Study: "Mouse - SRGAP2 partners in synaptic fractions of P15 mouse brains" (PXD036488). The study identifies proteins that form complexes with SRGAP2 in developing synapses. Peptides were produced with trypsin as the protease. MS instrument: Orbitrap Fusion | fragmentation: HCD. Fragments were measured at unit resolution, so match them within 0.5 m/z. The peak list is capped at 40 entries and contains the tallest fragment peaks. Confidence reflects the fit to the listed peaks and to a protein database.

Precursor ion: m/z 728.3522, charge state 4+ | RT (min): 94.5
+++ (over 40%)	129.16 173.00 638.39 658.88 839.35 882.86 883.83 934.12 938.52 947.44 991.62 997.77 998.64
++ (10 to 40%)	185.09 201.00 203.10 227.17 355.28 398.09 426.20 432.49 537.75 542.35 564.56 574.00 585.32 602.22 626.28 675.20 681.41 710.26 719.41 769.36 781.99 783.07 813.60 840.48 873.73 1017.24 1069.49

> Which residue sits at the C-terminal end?
Arginine, i.e. R.

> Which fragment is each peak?
355.28 b3
426.20 b4
574.00 b10(2+)
585.32 y10(2+) or y5-17
602.22 y5
638.39 b6
658.88 y11(2+)
675.20 b12(2+)
769.36 b7
781.99 y13(2+)
839.35 y14(2+)
882.86 y15(2+)
947.44 y16(2+)
997.77 y17(2+)
1017.24 b9

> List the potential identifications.
1. KILAPDMFTESDDMFAAYFDSARLR	0.99